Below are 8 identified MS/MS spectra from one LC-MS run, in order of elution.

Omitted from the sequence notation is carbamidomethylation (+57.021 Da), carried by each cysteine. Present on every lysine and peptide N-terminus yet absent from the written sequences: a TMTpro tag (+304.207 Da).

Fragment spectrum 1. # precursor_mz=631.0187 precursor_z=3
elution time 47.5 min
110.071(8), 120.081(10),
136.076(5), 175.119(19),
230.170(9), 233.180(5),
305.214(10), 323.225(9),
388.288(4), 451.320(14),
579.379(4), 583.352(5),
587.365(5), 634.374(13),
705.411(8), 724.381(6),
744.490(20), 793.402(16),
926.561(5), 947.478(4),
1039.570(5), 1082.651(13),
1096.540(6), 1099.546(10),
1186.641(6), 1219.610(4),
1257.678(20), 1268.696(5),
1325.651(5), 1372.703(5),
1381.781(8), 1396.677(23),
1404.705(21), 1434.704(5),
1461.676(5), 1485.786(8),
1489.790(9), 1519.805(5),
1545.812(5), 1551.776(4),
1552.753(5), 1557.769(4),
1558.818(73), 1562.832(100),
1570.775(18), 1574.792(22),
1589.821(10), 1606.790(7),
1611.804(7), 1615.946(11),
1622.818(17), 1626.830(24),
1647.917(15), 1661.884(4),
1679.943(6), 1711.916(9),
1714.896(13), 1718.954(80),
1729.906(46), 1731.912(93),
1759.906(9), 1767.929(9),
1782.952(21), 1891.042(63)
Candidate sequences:
#1 TLDAFSSEKER | 0.90
Peak annotations:
120.081: imm(F)
175.119: y(1)
305.214: tag ion
634.374: b(3)
705.411: b(4)
1039.570: y(6)
1186.641: y(7)
1257.678: y(8)
1372.703: y(9)
1485.786: y(10)
1891.042: prec

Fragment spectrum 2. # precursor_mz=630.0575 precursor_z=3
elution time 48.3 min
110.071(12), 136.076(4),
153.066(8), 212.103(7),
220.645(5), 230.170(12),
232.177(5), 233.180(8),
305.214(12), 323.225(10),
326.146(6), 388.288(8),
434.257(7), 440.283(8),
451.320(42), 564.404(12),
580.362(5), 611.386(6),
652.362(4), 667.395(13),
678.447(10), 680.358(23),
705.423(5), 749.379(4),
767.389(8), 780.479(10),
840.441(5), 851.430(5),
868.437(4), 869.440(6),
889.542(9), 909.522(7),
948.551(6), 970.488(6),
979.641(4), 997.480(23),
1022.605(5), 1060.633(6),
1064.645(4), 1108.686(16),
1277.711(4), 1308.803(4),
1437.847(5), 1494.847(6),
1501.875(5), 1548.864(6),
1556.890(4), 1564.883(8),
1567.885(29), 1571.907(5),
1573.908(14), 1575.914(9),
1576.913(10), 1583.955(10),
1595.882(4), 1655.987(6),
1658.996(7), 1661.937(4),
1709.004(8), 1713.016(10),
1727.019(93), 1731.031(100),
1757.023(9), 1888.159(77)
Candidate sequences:
#1 EKLELSEK | 0.99
Peak annotations:
305.214: tag ion
434.257: b(1)
451.320: y(1)
580.362: y(2)
611.386: b(5)^2
667.395: y(3)
780.479: y(4)
909.522: y(5)
979.641: b(3)
1022.605: y(6)
1108.686: b(4)
1308.803: b(6)
1437.847: b(7)
1888.159: prec

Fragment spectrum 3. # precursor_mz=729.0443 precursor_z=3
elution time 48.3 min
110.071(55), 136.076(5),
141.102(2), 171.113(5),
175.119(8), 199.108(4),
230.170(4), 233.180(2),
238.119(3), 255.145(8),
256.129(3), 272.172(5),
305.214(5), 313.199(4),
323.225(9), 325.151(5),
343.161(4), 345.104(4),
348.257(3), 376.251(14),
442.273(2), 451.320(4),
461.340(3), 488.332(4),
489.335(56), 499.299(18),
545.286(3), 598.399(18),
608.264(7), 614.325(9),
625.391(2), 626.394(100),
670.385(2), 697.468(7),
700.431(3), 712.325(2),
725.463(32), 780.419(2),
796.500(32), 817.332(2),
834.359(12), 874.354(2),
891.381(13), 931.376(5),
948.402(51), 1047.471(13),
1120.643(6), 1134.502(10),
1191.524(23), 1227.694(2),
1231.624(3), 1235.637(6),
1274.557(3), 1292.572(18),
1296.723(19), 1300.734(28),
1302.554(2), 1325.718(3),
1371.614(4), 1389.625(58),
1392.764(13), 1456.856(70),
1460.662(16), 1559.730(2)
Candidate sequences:
#1 ALHVAPTGSVGGPECCLR | 0.99
Peak annotations:
110.071: imm(H)
171.113: int VA
175.119: y(1)
199.108: int PT
238.119: int PTG-18
256.129: int PTG
305.214: tag ion
343.161: int PTGS
348.257: a(1)
376.251: b(1)
461.340: a(2)
489.335: b(2)
598.399: a(3)
608.264: y(4)
626.394: b(3)
697.468: a(4)
725.463: b(4)
796.500: b(5)
817.332: y(6)-17
834.359: y(6)
874.354: y(7)-17
891.381: y(7)
931.376: y(8)-17
948.402: y(8)
1047.471: y(9)
1120.643: b(9)-18
1134.502: y(10)
1191.524: y(11)
1274.557: y(12)-18
1292.572: y(12)
1371.614: y(13)-18
1389.625: y(13)
1460.662: y(14)
1559.730: y(15)

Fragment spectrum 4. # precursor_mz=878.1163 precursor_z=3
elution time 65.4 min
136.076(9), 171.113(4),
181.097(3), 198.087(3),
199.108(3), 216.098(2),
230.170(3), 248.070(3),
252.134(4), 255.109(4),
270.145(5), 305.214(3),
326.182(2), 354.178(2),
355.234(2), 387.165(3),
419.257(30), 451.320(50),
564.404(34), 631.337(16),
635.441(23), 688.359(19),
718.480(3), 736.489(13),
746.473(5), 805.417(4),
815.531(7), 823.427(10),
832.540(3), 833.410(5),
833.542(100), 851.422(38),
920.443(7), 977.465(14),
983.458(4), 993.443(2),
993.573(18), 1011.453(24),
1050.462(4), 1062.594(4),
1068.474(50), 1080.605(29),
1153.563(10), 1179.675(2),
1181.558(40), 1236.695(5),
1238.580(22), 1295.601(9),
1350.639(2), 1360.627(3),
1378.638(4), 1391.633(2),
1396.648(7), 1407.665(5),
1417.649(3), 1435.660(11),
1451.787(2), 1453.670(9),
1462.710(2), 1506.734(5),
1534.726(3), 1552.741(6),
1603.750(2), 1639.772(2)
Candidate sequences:
#1 NPDGYCGLGGTGVSCPTAIK | 0.99
Peak annotations:
136.076: imm(Y)
171.113: int GL
181.097: int PT-18
198.087: int GGT-18
199.108: int PT
216.098: int GGT
248.070: int SC
252.134: int PTA-18
270.145: int PTA
305.214: tag ion
419.257: b(1)
451.320: y(1)
564.404: y(2)
631.337: b(3)
635.441: y(3)
688.359: b(4)
718.480: y(4)-18
736.489: y(4)
815.531: y(5)-18
823.427: a(5)
833.410: b(5)-18
833.542: y(5)
851.422: b(5)
983.458: a(6)
993.443: b(6)-18
993.573: y(6)
1011.453: b(6)
1050.462: b(7)-18
1062.594: y(7)-18
1068.474: b(7)
1080.605: y(7)
1153.563: a(8)
1179.675: y(8)
1181.558: b(8)
1236.695: y(9)
1238.580: b(9)
1295.601: b(10)
1378.638: b(11)-18
1396.648: b(11)
1435.660: b(12)-18
1451.787: y(12)
1453.670: b(12)
1534.726: b(13)-18
1552.741: b(13)
1639.772: b(14)

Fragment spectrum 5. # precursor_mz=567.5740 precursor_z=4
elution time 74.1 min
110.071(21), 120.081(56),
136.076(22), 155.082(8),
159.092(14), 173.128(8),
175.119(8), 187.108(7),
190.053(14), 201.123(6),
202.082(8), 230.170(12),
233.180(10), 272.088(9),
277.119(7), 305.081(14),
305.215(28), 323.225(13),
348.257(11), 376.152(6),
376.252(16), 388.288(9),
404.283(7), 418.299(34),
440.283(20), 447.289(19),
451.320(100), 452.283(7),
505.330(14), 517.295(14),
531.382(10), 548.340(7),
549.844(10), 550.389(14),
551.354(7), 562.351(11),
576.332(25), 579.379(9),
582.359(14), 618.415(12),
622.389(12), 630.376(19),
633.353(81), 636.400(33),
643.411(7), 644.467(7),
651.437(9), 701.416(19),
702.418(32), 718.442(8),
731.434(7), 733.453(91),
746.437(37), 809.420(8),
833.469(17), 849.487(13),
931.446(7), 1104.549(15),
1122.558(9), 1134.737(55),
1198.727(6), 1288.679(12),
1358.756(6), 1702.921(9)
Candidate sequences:
#1 AAEGISSDSLLSVPGQK | 0.99
Peak annotations:
155.082: int PG
173.128: int IS-28
187.108: int SV
201.123: int IS
305.215: tag ion
348.257: a(1)
376.252: b(1)
447.289: b(2)
451.320: y(1)
548.340: a(3)
562.351: y(2)-17
576.332: b(3)
579.379: y(2)
633.353: b(4)
636.400: y(3)
718.442: a(5)
733.453: y(4)
746.437: b(5)
833.469: b(6)
1104.549: b(9)-18
1122.558: b(9)

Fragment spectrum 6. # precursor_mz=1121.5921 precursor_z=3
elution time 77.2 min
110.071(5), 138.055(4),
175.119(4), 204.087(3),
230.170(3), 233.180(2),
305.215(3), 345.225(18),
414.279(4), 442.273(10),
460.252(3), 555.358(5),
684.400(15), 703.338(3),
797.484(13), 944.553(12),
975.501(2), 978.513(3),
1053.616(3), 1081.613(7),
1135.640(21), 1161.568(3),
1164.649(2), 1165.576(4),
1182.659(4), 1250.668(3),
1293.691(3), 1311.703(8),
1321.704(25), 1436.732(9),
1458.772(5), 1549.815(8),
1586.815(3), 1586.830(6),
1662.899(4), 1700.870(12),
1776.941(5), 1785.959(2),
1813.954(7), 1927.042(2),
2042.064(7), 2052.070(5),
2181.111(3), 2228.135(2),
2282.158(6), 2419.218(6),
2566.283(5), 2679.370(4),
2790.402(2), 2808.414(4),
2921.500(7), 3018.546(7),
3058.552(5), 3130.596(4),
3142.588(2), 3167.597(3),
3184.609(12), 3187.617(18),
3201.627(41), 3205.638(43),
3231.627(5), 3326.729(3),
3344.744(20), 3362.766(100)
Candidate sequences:
#1 HLEIFHTEFQNLLDADKNEDLGR | 0.99
Peak annotations:
110.071: imm(H)
175.119: y(1)
305.215: tag ion
345.225: y(3)
414.279: a(1)
442.273: b(1)
460.252: y(4)
555.358: b(2)
684.400: b(3)
703.338: y(6)
797.484: b(4)
944.553: b(5)
1053.616: a(6)
1081.613: b(6)
1135.640: y(7)
1164.649: b(7)-18
1182.659: b(7)
1250.668: y(8)
1293.691: b(8)-18
1311.703: b(8)
1321.704: y(9)
1436.732: y(10)
1458.772: b(9)
1549.815: y(11)
1586.830: b(10)
1662.899: y(12)
1700.870: b(11)
1776.941: y(13)
1785.959: a(12)
1813.954: b(12)
1927.042: b(13)
2042.064: b(14)
2052.070: y(15)
2181.111: y(16)
2228.135: b(16)
2282.158: y(17)
2419.218: y(18)
2566.283: y(19)
2679.370: y(20)
2790.402: y(21)-18
2808.414: y(21)
2921.500: y(22)
3018.546: b(20)
3362.766: prec

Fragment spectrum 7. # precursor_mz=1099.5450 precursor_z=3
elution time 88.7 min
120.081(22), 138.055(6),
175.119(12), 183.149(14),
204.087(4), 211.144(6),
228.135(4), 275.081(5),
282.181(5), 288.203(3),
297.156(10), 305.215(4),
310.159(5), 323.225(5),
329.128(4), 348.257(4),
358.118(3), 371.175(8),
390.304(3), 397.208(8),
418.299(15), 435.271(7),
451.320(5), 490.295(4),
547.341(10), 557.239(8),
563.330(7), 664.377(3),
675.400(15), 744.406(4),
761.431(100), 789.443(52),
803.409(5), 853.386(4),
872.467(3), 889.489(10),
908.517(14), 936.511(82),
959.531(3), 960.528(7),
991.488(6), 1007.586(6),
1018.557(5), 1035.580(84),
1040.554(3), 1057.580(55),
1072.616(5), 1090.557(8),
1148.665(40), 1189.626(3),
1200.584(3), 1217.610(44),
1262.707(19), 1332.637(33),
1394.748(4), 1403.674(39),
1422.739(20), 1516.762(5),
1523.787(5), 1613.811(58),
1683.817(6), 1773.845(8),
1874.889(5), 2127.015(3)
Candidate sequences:
#1 IEQNFVLNCTCPIADCPAQPTGAFIR | 0.99
Peak annotations:
120.081: imm(F)
175.119: y(1)
183.149: int PI-28
211.144: int PI
228.135: int LN
275.081: int NC
282.181: int PIA
288.203: y(2)
297.156: int PAQ
305.215: tag ion
329.128: int CPA
371.175: int CPI
390.304: a(1)
397.208: int PIAD
418.299: b(1)
435.271: y(3)
547.341: b(2)
557.239: int PIADC
563.330: y(5)
664.377: y(6)
675.400: b(3)
744.406: y(7)-17
761.431: y(7)
789.443: b(4)
872.467: y(8)-17
889.489: y(8)
908.517: a(5)
936.511: b(5)
960.528: y(9)
1007.586: a(6)
1018.557: b(6)-17
1035.580: b(6)
1040.554: y(10)-17
1057.580: y(10)
1148.665: b(7)
1200.584: y(11)-17
1217.610: y(11)
1262.707: b(8)
1332.637: y(12)
1394.748: a(9)
1403.674: y(13)
1422.739: b(9)
1516.762: y(14)
1523.787: b(10)
1613.811: y(15)
1683.817: b(11)
1773.845: y(16)
1874.889: y(17)

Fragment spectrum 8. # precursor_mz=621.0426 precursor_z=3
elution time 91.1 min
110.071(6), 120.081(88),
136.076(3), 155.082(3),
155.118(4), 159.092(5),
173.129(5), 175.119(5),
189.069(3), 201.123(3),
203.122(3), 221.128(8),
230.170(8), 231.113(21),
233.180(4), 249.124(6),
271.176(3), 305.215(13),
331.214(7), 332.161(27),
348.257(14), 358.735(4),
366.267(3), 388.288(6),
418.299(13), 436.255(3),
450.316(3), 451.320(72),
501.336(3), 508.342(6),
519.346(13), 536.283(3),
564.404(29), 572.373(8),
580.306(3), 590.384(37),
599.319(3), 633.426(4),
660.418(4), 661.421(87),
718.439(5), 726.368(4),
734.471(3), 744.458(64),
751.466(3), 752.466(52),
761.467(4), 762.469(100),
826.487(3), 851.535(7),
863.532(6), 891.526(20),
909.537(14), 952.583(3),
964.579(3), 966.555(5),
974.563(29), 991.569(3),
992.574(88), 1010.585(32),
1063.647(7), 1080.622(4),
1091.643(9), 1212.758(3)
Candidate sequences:
#1 LTAATFTVMGLK | 0.99
Peak annotations:
120.081: imm(F)
173.129: int TV-28
189.069: int MG
201.123: int TV
221.128: int TF-28
231.113: int TF-18
249.124: int TF
305.215: tag ion
332.161: int TVM
418.299: b(1)
451.320: y(1)
501.336: b(2)-18
519.346: b(2)
564.404: y(2)
572.373: b(3)-18
590.384: b(3)
633.426: a(4)
661.421: b(4)
734.471: a(5)
744.458: b(5)-18
752.466: y(4)
762.469: b(5)
851.535: y(5)
891.526: b(6)-18
909.537: b(6)
952.583: y(6)
992.574: b(7)-18
1010.585: b(7)
1091.643: b(8)-18

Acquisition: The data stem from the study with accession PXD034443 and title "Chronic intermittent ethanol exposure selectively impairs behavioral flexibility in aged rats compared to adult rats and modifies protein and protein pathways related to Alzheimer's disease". The specimen is from Rattus norvegicus. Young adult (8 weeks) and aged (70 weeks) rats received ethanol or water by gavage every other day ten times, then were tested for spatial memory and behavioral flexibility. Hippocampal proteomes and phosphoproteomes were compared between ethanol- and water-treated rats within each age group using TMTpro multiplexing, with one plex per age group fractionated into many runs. Digestion was done with trypsin. Mass spectrometer used: Q Exactive HF.